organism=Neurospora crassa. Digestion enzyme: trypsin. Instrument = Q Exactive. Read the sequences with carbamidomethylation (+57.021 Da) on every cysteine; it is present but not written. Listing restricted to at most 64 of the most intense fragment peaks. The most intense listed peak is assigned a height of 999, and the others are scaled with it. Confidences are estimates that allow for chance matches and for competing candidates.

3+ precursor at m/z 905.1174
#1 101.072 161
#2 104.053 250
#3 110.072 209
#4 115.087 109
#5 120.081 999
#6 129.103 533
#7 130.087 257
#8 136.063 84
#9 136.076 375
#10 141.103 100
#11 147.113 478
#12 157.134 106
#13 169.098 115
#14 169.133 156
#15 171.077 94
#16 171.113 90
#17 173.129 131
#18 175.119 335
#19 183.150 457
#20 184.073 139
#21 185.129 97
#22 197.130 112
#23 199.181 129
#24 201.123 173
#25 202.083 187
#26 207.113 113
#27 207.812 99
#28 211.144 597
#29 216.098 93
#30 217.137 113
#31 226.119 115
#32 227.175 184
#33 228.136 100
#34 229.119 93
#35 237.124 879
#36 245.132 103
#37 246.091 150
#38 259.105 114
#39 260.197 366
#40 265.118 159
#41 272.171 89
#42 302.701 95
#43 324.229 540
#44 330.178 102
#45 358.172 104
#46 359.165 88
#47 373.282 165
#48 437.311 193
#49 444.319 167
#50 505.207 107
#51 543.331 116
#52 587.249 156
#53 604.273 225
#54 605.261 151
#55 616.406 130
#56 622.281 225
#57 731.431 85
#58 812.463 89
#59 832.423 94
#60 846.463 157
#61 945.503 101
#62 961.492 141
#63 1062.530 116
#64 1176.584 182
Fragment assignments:
- 147.11: y1 +K
- 260.20: y2 +I
- 373.28: y3 +I
- 444.32: y4 +A
- 616.41: y6 +TA
- 731.43: y7 +D
- 846.46: y8 +D
- 961.49: y9 +D
- 1062.53: y10 +T
- 1176.58: y11 +N
- 265.12: b2 +TY
- 622.28: b6
- 832.42: b8 +PI
- 945.50: b9 +L
- 129.10: y1-H2O
- 130.09: y1-NH3
- 505.21: b5-H2O
- 604.27: b6-H2O
- 605.26: b6-NH3
- 237.12: a2
- 157.13: internal-AI-CO
- 169.13: internal-VP-CO
- 183.15: internal-PI-CO
- 184.07: internal-SN-H2O
- 185.13: internal-AI
- 197.13: internal-VP
- 199.18: internal-IL-CO
- 202.08: internal-SN
- 211.14: internal-PI
- 216.10: internal-NT
- 217.14: internal-LM-CO
- 227.18: internal-IL
- 245.13: internal-LM
- 246.09: internal-MN
- 259.11: internal-GSN
- 324.23: internal-PIL
- 358.17: internal-GSNV
- 437.31: internal-PILL
- 104.05: imm(M)
- 120.08: imm(F)
- 136.08: imm(Y)
Putative peptide: TYGSNVPILLMNSFNTDDDTAAIIK [0.99]
Mods: none | Elemental formula: C119H189N29O41S | Theoretical neutral mass: 2712.3316 Da | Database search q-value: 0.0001 | Measured neutral mass: 2712.330 Da | Order taken from the database: T1-Y2, G3-V6, P7-I8, L10-F14, T20-A21